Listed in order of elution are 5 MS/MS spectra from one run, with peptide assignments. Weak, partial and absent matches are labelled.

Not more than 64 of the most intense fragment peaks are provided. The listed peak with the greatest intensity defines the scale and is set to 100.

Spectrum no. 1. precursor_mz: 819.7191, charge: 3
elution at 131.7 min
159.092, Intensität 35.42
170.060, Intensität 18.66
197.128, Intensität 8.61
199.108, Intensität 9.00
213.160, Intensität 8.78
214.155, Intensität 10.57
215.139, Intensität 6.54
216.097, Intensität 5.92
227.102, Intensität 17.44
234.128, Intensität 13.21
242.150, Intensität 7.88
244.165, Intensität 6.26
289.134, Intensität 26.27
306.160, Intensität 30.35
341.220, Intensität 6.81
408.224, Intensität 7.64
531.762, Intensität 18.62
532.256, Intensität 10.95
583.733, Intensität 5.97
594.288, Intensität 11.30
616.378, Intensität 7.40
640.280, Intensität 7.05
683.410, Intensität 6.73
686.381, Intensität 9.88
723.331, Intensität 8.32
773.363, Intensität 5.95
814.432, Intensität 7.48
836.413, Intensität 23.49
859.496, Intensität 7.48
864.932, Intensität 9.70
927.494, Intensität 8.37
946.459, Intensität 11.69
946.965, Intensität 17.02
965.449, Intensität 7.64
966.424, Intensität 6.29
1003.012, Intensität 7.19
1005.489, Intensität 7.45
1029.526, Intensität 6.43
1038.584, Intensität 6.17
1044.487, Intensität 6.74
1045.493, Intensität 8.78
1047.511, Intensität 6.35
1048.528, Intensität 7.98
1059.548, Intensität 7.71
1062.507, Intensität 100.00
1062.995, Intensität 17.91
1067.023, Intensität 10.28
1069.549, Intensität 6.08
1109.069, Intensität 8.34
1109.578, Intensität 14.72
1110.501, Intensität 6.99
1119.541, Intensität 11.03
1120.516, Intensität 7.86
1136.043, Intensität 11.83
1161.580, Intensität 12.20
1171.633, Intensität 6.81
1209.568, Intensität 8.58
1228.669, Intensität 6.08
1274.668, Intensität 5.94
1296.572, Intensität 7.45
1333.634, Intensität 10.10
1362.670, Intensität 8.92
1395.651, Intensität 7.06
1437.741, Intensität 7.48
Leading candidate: WFNTNYH[+57.0215]YLVPELEGENFK (leaning, 70%)
What each peak is:
159.092, Intensität 35.42 immonium W
170.060, Intensität 18.66 n/a
197.128, Intensität 8.61 internal VP
199.108, Intensität 9.00 internal PE-CO
213.160, Intensität 8.78 internal LV
214.155, Intensität 10.57 n/a
215.139, Intensität 6.54 n/a
216.097, Intensität 5.92 internal NT
227.102, Intensität 17.44 internal PE
234.128, Intensität 13.21 n/a
242.150, Intensität 7.88 n/a
244.165, Intensität 6.26 n/a
289.134, Intensität 26.27 y5-NH3++
306.160, Intensität 30.35 a2
341.220, Intensität 6.81 n/a
408.224, Intensität 7.64 y3
531.762, Intensität 18.62 y9++
532.256, Intensität 10.95 n/a
583.733, Intensität 5.97 b8-NH3++
594.288, Intensität 11.30 y5
616.378, Intensität 7.40 n/a
640.280, Intensität 7.05 b9-NH3++
683.410, Intensität 6.73 n/a
686.381, Intensität 9.88 n/a
723.331, Intensität 8.32 y6
773.363, Intensität 5.95 n/a
814.432, Intensität 7.48 n/a
836.413, Intensität 23.49 y7
859.496, Intensität 7.48 n/a
864.932, Intensität 9.70 n/a
927.494, Intensität 8.37 n/a
946.459, Intensität 11.69 y15-NH3++
946.965, Intensität 17.02 y15-NH3++ M+1
965.449, Intensität 7.64 y8
966.424, Intensität 6.29 n/a
1003.012, Intensität 7.19 n/a
1005.489, Intensität 7.45 y16++
1029.526, Intensität 6.43 n/a
1038.584, Intensität 6.17 n/a
1044.487, Intensität 6.74 y9-H2O
1045.493, Intensität 8.78 y9-NH3
1047.511, Intensität 6.35 n/a
1048.528, Intensität 7.98 n/a
1059.548, Intensität 7.71 n/a
1062.507, Intensität 100.00 y9
1062.995, Intensität 17.91 n/a
1067.023, Intensität 10.28 n/a
1069.549, Intensität 6.08 n/a
1109.069, Intensität 8.34 n/a
1109.578, Intensität 14.72 n/a
1110.501, Intensität 6.99 n/a
1119.541, Intensität 11.03 n/a
1120.516, Intensität 7.86 n/a
1136.043, Intensität 11.83 y18++
1161.580, Intensität 12.20 y10
1171.633, Intensität 6.81 n/a
1209.568, Intensität 8.58 n/a
1228.669, Intensität 6.08 n/a
1274.668, Intensität 5.94 y11
1296.572, Intensität 7.45 b9
1333.634, Intensität 10.10 n/a
1362.670, Intensität 8.92 n/a
1395.651, Intensität 7.06 b10
1437.741, Intensität 7.48 y12

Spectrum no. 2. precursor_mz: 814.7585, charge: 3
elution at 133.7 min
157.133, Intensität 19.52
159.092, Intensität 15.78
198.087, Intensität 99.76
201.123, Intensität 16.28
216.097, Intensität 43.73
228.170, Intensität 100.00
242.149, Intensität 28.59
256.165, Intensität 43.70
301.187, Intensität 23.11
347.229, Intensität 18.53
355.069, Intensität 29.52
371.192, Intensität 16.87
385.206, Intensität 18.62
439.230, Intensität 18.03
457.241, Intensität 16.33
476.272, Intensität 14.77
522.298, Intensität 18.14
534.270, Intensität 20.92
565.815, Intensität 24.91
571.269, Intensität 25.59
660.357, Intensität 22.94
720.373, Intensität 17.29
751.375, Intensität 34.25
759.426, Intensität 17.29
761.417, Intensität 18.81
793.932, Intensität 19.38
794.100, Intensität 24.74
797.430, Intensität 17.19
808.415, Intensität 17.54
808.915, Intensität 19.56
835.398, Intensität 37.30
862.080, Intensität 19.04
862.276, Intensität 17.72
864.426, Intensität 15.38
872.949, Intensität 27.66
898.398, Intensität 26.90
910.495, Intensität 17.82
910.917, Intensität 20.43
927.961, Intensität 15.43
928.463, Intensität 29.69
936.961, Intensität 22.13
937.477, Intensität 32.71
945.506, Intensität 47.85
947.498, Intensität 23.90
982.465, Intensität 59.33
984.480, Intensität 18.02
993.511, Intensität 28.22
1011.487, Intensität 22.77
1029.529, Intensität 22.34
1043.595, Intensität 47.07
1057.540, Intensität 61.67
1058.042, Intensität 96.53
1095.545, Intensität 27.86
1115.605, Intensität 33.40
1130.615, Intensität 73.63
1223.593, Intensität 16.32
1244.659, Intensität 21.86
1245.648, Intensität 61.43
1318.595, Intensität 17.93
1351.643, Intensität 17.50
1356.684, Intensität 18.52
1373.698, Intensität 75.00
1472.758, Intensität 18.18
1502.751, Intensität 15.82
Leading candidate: GSALGALQELEQN[+0.9840]SPGKWVESIK (fairly confident, 95%)
Calculated mass: 2441.2438 Da
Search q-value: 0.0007
What each peak is:
157.133, Intensität 19.52 n/a
159.092, Intensität 15.78 immonium W
198.087, Intensität 99.76 b3-H2O
201.123, Intensität 16.28 internal SI
216.097, Intensität 43.73 b3
228.170, Intensität 100.00 n/a
242.149, Intensität 28.59 internal LQ
256.165, Intensität 43.70 n/a
301.187, Intensität 23.11 n/a
347.229, Intensität 18.53 y3
355.069, Intensität 29.52 n/a
371.192, Intensität 16.87 internal LQE
385.206, Intensität 18.62 n/a
439.230, Intensität 18.03 b6-H2O
457.241, Intensität 16.33 b6
476.272, Intensität 14.77 y4
522.298, Intensität 18.14 y9++
534.270, Intensität 20.92 n/a
565.815, Intensität 24.91 y10++
571.269, Intensität 25.59 n/a
660.357, Intensität 22.94 n/a
720.373, Intensität 17.29 n/a
751.375, Intensität 34.25 n/a
759.426, Intensität 17.29 n/a
761.417, Intensität 18.81 y6
793.932, Intensität 19.38 n/a
794.100, Intensität 24.74 n/a
797.430, Intensität 17.19 n/a
808.415, Intensität 17.54 y14++
808.915, Intensität 19.56 y14++ M+1
835.398, Intensität 37.30 n/a
862.080, Intensität 19.04 n/a
862.276, Intensität 17.72 n/a
864.426, Intensität 15.38 y15-NH3++
872.949, Intensität 27.66 y15++
898.398, Intensität 26.90 n/a
910.495, Intensität 17.82 n/a
910.917, Intensität 20.43 n/a
927.961, Intensität 15.43 y16-H2O++
928.463, Intensität 29.69 y16-NH3++
936.961, Intensität 22.13 y16++
937.477, Intensität 32.71 n/a
945.506, Intensität 47.85 n/a
947.498, Intensität 23.90 n/a
982.465, Intensität 59.33 n/a
984.480, Intensität 18.02 n/a
993.511, Intensität 28.22 y17++
1011.487, Intensität 22.77 n/a
1029.529, Intensität 22.34 n/a
1043.595, Intensität 47.07 y9
1057.540, Intensität 61.67 y19++
1058.042, Intensität 96.53 y19++ M+1
1095.545, Intensität 27.86 n/a
1115.605, Intensität 33.40 n/a
1130.615, Intensität 73.63 y10
1223.593, Intensität 16.32 n/a
1244.659, Intensität 21.86 n/a
1245.648, Intensität 61.43 y11
1318.595, Intensität 17.93 n/a
1351.643, Intensität 17.50 n/a
1356.684, Intensität 18.52 y12-NH3
1373.698, Intensität 75.00 y12
1472.758, Intensität 18.18 n/a
1502.751, Intensität 15.82 y13

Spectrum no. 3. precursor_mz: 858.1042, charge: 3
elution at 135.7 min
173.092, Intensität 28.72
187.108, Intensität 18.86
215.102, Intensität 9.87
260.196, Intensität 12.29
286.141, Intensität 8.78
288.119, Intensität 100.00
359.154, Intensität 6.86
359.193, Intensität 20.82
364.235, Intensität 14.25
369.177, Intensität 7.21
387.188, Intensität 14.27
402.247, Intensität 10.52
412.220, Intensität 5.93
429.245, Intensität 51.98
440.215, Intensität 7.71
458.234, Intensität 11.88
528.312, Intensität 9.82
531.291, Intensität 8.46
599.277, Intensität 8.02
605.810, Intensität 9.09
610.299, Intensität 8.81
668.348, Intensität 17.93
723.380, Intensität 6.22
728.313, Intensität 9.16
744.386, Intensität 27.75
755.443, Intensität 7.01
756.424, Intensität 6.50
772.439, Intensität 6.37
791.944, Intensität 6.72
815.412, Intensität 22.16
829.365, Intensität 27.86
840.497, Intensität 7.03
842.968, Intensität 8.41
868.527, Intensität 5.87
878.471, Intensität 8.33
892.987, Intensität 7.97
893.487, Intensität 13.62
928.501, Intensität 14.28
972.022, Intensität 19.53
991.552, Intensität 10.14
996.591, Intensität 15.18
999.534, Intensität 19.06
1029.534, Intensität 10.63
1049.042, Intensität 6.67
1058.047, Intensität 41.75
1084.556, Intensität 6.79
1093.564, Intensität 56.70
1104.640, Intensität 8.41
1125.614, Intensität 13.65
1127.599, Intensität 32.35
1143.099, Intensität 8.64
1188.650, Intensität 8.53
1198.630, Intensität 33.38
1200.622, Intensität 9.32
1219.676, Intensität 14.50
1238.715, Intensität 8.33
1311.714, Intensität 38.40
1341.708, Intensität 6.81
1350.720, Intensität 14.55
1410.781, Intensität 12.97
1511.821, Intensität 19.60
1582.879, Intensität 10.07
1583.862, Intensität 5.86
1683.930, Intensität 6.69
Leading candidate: TADVAGDGTTTATVLAQAIFHE[+57.0215]GLR (doubtful, 35%)
What each peak is:
173.092, Intensität 28.72 b2
187.108, Intensität 18.86 internal DV-CO
215.102, Intensität 9.87 internal DV
260.196, Intensität 12.29 n/a
286.141, Intensität 8.78 internal ADV
288.119, Intensität 100.00 b3
359.154, Intensität 6.86 n/a
359.193, Intensität 20.82 a4
364.235, Intensität 14.25 n/a
369.177, Intensität 7.21 b4-H2O
387.188, Intensität 14.27 b4
402.247, Intensität 10.52 n/a
412.220, Intensität 5.93 n/a
429.245, Intensität 51.98 n/a
440.215, Intensität 7.71 b5-H2O
458.234, Intensität 11.88 n/a
528.312, Intensität 9.82 n/a
531.291, Intensität 8.46 y4
599.277, Intensität 8.02 n/a
605.810, Intensität 9.09 n/a
610.299, Intensität 8.81 n/a
668.348, Intensität 17.93 y5
723.380, Intensität 6.22 n/a
728.313, Intensität 9.16 n/a
744.386, Intensität 27.75 n/a
755.443, Intensität 7.01 n/a
756.424, Intensität 6.50 y13++
772.439, Intensität 6.37 n/a
791.944, Intensität 6.72 y14++
815.412, Intensität 22.16 y6
829.365, Intensität 27.86 n/a
840.497, Intensität 7.03 n/a
842.968, Intensität 8.41 n/a
868.527, Intensität 5.87 n/a
878.471, Intensität 8.33 n/a
892.987, Intensität 7.97 y16++
893.487, Intensität 13.62 y16++ M+1
928.501, Intensität 14.28 y7
972.022, Intensität 19.53 y18++
991.552, Intensität 10.14 n/a
996.591, Intensität 15.18 n/a
999.534, Intensität 19.06 y8
1029.534, Intensität 10.63 y19++
1049.042, Intensität 6.67 y20-H2O++
1058.047, Intensität 41.75 y20++
1084.556, Intensität 6.79 y21-H2O++
1093.564, Intensität 56.70 y21++
1104.640, Intensität 8.41 n/a
1125.614, Intensität 13.65 n/a
1127.599, Intensität 32.35 y9
1143.099, Intensität 8.64 y22++
1188.650, Intensität 8.53 n/a
1198.630, Intensität 33.38 y10
1200.622, Intensität 9.32 y23++
1219.676, Intensität 14.50 n/a
1238.715, Intensität 8.33 n/a
1311.714, Intensität 38.40 y11
1341.708, Intensität 6.81 n/a
1350.720, Intensität 14.55 n/a
1410.781, Intensität 12.97 y12
1511.821, Intensität 19.60 y13
1582.879, Intensität 10.07 y14
1583.862, Intensität 5.86 n/a
1683.930, Intensität 6.69 y15

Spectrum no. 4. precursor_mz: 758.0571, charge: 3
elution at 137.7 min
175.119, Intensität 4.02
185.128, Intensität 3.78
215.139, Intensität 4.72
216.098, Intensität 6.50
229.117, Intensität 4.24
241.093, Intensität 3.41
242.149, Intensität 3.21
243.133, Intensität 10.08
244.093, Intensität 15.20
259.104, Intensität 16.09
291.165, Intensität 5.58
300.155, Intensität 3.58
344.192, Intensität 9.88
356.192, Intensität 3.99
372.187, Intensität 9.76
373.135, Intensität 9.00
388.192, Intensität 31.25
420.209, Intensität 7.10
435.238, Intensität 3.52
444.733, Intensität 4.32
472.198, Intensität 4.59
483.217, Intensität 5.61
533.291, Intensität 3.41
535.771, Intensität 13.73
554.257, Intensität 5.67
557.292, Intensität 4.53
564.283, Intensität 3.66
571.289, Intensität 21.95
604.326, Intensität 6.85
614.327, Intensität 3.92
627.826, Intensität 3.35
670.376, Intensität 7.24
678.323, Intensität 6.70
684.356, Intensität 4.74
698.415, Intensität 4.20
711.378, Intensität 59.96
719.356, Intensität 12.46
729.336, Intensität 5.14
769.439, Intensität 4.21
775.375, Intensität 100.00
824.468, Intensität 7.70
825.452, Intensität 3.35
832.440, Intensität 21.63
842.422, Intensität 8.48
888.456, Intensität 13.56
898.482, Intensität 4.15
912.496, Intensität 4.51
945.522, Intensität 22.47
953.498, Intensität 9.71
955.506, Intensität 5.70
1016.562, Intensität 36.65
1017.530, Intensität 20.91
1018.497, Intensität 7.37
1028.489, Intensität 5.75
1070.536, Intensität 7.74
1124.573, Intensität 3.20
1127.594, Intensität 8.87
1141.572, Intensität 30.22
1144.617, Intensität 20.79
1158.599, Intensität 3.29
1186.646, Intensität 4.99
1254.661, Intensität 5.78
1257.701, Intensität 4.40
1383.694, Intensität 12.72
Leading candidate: NEEVKEILDALEIPNEIM[+15.9949]R isolated at M+1 (confident, 99%)
Calculated mass: 2270.1464 Da
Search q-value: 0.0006
What each peak is:
175.119, Intensität 4.02 y1
185.128, Intensität 3.78 internal AL
215.139, Intensität 4.72 internal EI-CO
216.098, Intensität 6.50 a2
229.117, Intensität 4.24 internal EV
241.093, Intensität 3.41 n/a
242.149, Intensität 3.21 n/a
243.133, Intensität 10.08 internal EI
244.093, Intensität 15.20 b2
259.104, Intensität 16.09 n/a
291.165, Intensität 5.58 n/a
300.155, Intensität 3.58 internal LDA
344.192, Intensität 9.88 n/a
356.192, Intensität 3.99 y6-CH4SO++
372.187, Intensität 9.76 n/a
373.135, Intensität 9.00 b3
388.192, Intensität 31.25 y6++
420.209, Intensität 7.10 n/a
435.238, Intensität 3.52 y3
444.733, Intensität 4.32 y7++
472.198, Intensität 4.59 b4
483.217, Intensität 5.61 n/a
533.291, Intensität 3.41 n/a
535.771, Intensität 13.73 b9++
554.257, Intensität 5.67 n/a
557.292, Intensität 4.53 n/a
564.283, Intensität 3.66 y4
571.289, Intensität 21.95 b10++
604.326, Intensität 6.85 n/a
614.327, Intensität 3.92 y5-CH4SO
627.826, Intensität 3.35 b11++
670.376, Intensität 7.24 n/a
678.323, Intensität 6.70 y5
684.356, Intensität 4.74 n/a
698.415, Intensität 4.20 n/a
711.378, Intensität 59.96 y6-CH4SO
719.356, Intensität 12.46 n/a
729.336, Intensität 5.14 b6
769.439, Intensität 4.21 n/a
775.375, Intensität 100.00 y6
824.468, Intensität 7.70 n/a
825.452, Intensität 3.35 n/a
832.440, Intensität 21.63 n/a
842.422, Intensität 8.48 b7
888.456, Intensität 13.56 y7
898.482, Intensität 4.15 n/a
912.496, Intensität 4.51 n/a
945.522, Intensität 22.47 n/a
953.498, Intensität 9.71 y8-CH4SO
955.506, Intensität 5.70 b8
1016.562, Intensität 36.65 n/a
1017.530, Intensität 20.91 n/a
1018.497, Intensität 7.37 n/a
1028.489, Intensität 5.75 n/a
1070.536, Intensität 7.74 b9
1124.573, Intensität 3.20 n/a
1127.594, Intensität 8.87 n/a
1141.572, Intensität 30.22 b10
1144.617, Intensität 20.79 n/a
1158.599, Intensität 3.29 n/a
1186.646, Intensität 4.99 n/a
1254.661, Intensität 5.78 b11
1257.701, Intensität 4.40 n/a
1383.694, Intensität 12.72 b12

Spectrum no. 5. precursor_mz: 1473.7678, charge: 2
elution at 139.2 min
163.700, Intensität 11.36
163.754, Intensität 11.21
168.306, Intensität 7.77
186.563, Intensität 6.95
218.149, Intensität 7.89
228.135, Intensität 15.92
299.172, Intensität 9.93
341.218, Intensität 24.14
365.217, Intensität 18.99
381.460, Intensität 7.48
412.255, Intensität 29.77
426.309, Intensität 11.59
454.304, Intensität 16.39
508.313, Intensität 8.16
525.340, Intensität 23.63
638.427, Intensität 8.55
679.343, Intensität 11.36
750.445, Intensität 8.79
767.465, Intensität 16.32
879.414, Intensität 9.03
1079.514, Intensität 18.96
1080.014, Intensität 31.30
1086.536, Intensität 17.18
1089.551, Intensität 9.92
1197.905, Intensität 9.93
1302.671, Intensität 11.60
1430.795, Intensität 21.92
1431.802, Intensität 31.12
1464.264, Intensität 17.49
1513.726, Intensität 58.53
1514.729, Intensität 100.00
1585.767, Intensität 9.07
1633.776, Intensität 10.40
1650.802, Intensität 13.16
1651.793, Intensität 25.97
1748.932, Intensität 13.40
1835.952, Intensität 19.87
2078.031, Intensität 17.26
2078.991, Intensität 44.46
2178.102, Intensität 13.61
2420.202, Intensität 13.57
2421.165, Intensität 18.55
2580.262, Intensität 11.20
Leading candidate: IINLALEVGADAIHPGYGFLAENAEFAK isolated at M+3 (fairly confident, 90%)
Calculated mass: 2942.5178 Da
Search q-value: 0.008
What each peak is:
163.700, Intensität 11.36 n/a
163.754, Intensität 11.21 n/a
168.306, Intensität 7.77 n/a
186.563, Intensität 6.95 n/a
218.149, Intensität 7.89 y2
228.135, Intensität 15.92 internal VGA
299.172, Intensität 9.93 internal NLA
341.218, Intensität 24.14 b3
365.217, Intensität 18.99 y3
381.460, Intensität 7.48 n/a
412.255, Intensität 29.77 internal INLA
426.309, Intensität 11.59 a4
454.304, Intensität 16.39 b4
508.313, Intensität 8.16 b5-NH3
525.340, Intensität 23.63 b5
638.427, Intensität 8.55 b6
679.343, Intensität 11.36 y6
750.445, Intensität 8.79 b7-NH3
767.465, Intensität 16.32 b7
879.414, Intensität 9.03 y8
1079.514, Intensität 18.96 n/a
1080.014, Intensität 31.30 y21-H2O++
1086.536, Intensität 17.18 n/a
1089.551, Intensität 9.92 n/a
1197.905, Intensität 9.93 n/a
1302.671, Intensität 11.60 n/a
1430.795, Intensität 21.92 b14
1431.802, Intensität 31.12 b14 M+1
1464.264, Intensität 17.49 n/a
1513.726, Intensität 58.53 y14
1514.729, Intensität 100.00 y14 M+1
1585.767, Intensität 9.07 n/a
1633.776, Intensität 10.40 y15-NH3
1650.802, Intensität 13.16 y15
1651.793, Intensität 25.97 y15 M+1
1748.932, Intensität 13.40 n/a
1835.952, Intensität 19.87 n/a
2078.031, Intensität 17.26 y20
2078.991, Intensität 44.46 n/a
2178.102, Intensität 13.61 n/a
2420.202, Intensität 13.57 n/a
2421.165, Intensität 18.55 n/a
2580.262, Intensität 11.20 n/a

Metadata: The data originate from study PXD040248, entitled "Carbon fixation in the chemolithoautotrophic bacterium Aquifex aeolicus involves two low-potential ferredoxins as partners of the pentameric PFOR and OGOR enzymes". Sample from Aquifex aeolicus. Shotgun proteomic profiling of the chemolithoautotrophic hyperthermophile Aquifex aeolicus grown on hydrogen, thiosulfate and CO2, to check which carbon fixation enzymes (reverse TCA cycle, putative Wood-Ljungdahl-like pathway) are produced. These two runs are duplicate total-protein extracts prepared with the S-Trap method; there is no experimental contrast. Sample conditions: strain: VF5; material: cells; medium: SME mineral medium with H2/CO2 and thiosulfate; time: late exponential phase; extract: soluble fraction. The digestion used trypsin. Which instrument and fragmentation? Q Exactive and HCD.